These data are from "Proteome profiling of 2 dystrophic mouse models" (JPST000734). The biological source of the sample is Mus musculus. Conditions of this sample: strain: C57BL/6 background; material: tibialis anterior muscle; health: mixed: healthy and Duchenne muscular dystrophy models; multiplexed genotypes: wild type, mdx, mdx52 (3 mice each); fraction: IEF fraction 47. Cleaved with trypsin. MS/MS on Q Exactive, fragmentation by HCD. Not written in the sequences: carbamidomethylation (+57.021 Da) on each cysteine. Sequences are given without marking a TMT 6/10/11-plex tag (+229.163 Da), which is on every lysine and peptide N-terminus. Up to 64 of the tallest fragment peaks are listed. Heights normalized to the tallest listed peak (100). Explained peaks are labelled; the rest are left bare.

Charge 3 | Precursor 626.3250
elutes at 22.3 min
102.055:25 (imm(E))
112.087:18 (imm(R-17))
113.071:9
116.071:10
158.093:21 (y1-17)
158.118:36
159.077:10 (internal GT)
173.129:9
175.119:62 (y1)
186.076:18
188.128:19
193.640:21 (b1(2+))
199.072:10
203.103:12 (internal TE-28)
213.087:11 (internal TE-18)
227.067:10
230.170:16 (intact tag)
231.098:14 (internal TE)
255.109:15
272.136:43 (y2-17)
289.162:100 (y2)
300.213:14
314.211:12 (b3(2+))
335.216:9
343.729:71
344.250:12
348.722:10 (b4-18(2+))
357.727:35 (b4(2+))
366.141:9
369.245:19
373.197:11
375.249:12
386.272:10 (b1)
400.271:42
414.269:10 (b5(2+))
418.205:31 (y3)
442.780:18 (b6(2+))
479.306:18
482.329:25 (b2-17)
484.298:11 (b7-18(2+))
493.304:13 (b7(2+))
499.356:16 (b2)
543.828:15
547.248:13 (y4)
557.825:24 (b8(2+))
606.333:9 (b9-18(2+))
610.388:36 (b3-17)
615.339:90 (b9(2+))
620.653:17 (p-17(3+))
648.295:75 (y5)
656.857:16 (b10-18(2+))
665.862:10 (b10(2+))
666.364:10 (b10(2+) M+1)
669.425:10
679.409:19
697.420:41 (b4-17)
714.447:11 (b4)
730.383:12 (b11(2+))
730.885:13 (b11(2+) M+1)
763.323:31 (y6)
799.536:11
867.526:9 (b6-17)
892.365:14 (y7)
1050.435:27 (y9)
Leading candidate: RLQSIGTEN(deam)TEENR (secure, 99%)
Modifications: deamidation on N9
Elemental formula: C73[13C]4H130N23[15N]O30
Monoisotopic mass: 1875.9489 Da
Precursor error: +2.3 ppm
Intensity explained: 71%
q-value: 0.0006
Order not fixed by the main ion series: none